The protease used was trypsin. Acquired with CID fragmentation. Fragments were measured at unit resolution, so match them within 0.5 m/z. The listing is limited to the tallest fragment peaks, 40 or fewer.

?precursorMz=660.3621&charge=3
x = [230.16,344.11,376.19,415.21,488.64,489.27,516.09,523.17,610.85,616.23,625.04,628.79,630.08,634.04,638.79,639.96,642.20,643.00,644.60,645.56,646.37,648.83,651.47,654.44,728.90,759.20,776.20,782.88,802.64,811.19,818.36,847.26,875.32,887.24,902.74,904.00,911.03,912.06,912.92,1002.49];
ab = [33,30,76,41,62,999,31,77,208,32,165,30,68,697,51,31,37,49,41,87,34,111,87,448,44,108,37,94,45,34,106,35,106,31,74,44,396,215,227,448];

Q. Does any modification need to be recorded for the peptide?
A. Yes, the peptide is modified: a TMT 6/10/11-plex tag on the N-terminus and a TMT 6/10/11-plex tag on K13.

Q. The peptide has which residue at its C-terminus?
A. K, lysine.

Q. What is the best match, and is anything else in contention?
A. [+229.1629]-NATNEQDLANRFK[+229.1629] - secure

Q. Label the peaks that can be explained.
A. 489.27: y6++ | 654.44: prec-H2O+++ | 1002.49: b7 | 610.85: y8++ | 759.20: b5 | 818.36: y12++ | 782.88: y11++ | 523.17: y2 | 376.19: y1 | 630.08: b4 | 728.90: b11++ | 415.21: b2 | 847.26: y5-NH3 | 516.09: b3 | 887.24: b6 | 344.11: b1

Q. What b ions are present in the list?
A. b1, b2, b3, b4, b5, b6, b7 and b11.